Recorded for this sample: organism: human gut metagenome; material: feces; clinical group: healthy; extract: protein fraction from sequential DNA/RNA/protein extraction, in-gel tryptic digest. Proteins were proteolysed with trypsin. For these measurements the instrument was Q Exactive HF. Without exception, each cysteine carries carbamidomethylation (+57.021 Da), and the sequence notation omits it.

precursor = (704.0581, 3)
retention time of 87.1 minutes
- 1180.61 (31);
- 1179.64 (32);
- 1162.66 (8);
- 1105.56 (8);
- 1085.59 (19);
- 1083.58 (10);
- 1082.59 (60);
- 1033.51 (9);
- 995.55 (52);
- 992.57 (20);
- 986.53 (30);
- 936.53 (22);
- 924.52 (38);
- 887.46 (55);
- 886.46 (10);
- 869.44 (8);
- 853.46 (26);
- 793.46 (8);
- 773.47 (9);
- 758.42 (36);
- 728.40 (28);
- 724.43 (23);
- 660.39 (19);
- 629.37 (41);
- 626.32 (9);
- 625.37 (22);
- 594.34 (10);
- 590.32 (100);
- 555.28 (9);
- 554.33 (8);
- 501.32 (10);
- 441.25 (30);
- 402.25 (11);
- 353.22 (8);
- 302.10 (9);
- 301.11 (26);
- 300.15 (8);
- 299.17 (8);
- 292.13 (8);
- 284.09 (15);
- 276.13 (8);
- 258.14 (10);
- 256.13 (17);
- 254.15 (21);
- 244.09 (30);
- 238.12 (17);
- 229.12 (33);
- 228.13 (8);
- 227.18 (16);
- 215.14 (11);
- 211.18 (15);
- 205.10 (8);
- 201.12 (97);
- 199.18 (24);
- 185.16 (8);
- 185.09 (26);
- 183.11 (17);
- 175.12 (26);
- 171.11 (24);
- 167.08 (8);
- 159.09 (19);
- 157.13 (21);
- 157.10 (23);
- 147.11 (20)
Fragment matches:
y1	175.12
y3	402.25
y4	501.32
y6	629.37
y7	758.42
y8	887.46
y9	986.53
y10	1085.59
y17^3+	590.32
b2	227.18
y8-H2O	869.44
a2	199.18
Matches:
* IIDSVLMPGVVVEEGAVVQR (0.90)
PTMs: none | Formula: C93H160N24O29S | Monoisotopic mass: 2109.1504 Da | Error: +1.0 ppm | Intensity explained: 27% | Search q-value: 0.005 | Neutral mass: 2109.152 Da